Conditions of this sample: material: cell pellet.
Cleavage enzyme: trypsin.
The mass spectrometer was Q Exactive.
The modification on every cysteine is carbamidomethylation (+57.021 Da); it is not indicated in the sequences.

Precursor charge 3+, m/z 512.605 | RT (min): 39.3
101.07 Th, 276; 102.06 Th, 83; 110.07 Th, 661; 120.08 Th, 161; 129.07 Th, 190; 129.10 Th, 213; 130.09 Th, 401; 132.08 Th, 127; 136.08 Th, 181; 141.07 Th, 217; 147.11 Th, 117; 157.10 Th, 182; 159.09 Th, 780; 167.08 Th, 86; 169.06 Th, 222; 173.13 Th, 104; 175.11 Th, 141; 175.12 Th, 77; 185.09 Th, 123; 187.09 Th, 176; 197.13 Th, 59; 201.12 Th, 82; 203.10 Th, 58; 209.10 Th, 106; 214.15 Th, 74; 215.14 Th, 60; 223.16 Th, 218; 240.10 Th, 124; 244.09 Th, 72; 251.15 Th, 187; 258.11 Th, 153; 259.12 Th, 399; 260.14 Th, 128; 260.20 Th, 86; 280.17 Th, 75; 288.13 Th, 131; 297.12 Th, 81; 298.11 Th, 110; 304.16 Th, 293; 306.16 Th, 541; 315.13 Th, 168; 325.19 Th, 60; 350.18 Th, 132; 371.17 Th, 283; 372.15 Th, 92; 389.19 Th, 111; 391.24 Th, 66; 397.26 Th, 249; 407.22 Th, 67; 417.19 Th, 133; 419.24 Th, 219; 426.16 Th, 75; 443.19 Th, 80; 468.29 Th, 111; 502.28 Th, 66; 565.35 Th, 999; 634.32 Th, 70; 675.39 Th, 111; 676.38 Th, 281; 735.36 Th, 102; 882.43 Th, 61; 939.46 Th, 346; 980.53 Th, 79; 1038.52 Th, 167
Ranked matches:
  ANEQITWQPAHIK, 0.99
Modifications: none; Formula: C69H106N20O20; Cleavages seen: 8 of 12; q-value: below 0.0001; From protein: Isoleucine--tRNA ligase (ileS, A0AAE6ITW3); Location: 449-461; Measured neutral mass: 1534.793 Da
Assigned peaks:
y1 147.11
y2 260.20
y3 397.26
y4 468.29
y5 565.35
y8 980.53
b3 315.13
b4 443.19
y1-H2O 129.10
y1-NH3 130.09
y6-NH3 676.38
b2-NH3 169.06
b3-H2O 297.12
b4-NH3 426.16
internal PAH 306.16
internal NEQ 372.15
internal PAHI 419.24
imm Q 101.07
imm E 102.06
imm H 110.07
imm W 159.09
Probably co-isolated: TTPSIVGFTSKDER (3+), giving y1 175.12, b2 203.10, y2 304.16, y5 634.32, y6 735.36, y7 882.43, y8 939.46, y9 1038.52